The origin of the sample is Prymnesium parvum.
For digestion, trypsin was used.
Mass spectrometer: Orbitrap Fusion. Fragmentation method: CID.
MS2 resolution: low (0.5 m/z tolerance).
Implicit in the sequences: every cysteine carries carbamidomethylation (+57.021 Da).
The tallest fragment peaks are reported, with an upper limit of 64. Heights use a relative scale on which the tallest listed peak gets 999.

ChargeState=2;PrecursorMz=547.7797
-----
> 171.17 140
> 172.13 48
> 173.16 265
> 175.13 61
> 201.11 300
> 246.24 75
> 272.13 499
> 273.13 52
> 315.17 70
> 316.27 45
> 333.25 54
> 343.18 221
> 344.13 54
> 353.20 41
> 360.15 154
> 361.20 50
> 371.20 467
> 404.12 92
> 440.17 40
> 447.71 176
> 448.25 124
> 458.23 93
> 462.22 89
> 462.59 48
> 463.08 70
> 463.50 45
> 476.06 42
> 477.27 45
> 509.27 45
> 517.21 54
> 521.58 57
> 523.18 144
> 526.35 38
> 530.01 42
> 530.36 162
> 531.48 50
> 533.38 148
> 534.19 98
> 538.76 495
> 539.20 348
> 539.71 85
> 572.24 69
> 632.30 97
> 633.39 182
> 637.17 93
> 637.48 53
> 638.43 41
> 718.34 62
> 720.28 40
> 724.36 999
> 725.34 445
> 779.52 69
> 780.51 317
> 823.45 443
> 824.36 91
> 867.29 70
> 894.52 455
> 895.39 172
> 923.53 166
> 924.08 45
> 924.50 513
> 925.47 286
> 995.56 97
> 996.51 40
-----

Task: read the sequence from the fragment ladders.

From precursor m/z 547.7797 and charge 2+, the neutral mass comes to 1093.545 Da.

y ions read from the C-terminal end; the starting point is water plus a proton (19.018):
y1 175.13: +156.11 = R
y2 246.24: +71.11 = A
y3 360.15: +113.91 = N
y4 523.18: +163.03 = Y
y5 637.17: +113.99 = N
y6 724.36: +87.19 = S
y7 823.45: +99.09 = V
y8 894.52: +71.07 = A
What is left from the last y ion to MH+: 200.03 = a mass that would fit A + E, or L/I + S, or T + V

b ladder (N-terminus first), start = proton (1.007):
b2 201.11: +200.10 = a mass that would fit A + E, or L/I + S, or T + V
b3 272.13: +71.02 = A
b4 371.20: +99.07 = V
b5 458.23: +87.03 = S
b6 572.24: +114.01 = N

Partial sequence: [gap 200.10]AVSNYNAR.

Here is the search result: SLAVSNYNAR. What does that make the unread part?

200.10 Da is SL, whose residues add up to 200.116.
The whole peptide comes to 1093.552 Da, against 1093.545 measured.

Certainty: 0.99
Peak identities:
ion	m/z
a2+	173.16
y1+	175.13
b2+	201.11
y2+	246.24
b3+	272.13
a4+ or y3-NH3+	343.18
b4-H2O+	353.20
y3+	360.15
y3+ isotope	361.20
b4+	371.20
b5-H2O+	440.17
y8++	447.71
b5+	458.23
y4+	523.18
prec-H2O++	538.76
b6+	572.24
y5+	637.17
b7-NH3+	718.34
y6+	724.36
y6+ isotope	725.34
y7+	823.45
y7+ isotope	824.36
y8+	894.52
y8+ isotope	895.39